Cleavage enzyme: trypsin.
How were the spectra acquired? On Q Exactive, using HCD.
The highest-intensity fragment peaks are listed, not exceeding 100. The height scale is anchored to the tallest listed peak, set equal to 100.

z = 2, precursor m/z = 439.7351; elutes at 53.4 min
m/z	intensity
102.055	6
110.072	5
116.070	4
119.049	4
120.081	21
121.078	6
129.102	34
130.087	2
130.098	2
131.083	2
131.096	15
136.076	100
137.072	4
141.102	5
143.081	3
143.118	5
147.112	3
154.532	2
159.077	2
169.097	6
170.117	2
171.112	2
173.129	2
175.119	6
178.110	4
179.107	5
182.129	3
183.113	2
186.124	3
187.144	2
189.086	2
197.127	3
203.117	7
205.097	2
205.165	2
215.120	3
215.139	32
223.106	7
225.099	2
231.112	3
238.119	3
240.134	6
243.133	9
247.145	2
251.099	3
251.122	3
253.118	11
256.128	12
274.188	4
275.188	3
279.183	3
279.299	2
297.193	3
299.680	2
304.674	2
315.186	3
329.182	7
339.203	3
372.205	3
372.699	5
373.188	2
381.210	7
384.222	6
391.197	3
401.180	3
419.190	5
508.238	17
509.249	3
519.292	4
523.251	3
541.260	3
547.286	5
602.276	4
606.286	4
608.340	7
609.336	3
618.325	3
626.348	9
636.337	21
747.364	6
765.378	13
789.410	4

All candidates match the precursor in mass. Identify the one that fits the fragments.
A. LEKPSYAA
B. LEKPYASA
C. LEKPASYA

C (LEKPASYA).

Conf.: 98%
Fragment matches: 102.055 (imm E) | 131.083 (internal AS-28) | 136.076 (imm Y) | 141.102 (internal PA-28) | 159.077 (internal AS) | 169.097 (internal PA) | 215.139 (a2) | 238.119 (internal PAS-18) | 243.133 (b2) | 253.118 (y2) | 256.128 (internal PAS) | 297.193 (internal KPA) | 304.674 (b6-18^2) | 384.222 (internal KPAS) | 419.190 (internal PASY) | 508.238 (y5) | 608.340 (b6-18) | 618.325 (y6-18) | 626.348 (b6) | 636.337 (y6) | 747.364 (y7-18) | 765.378 (y7) | 789.410 (b7)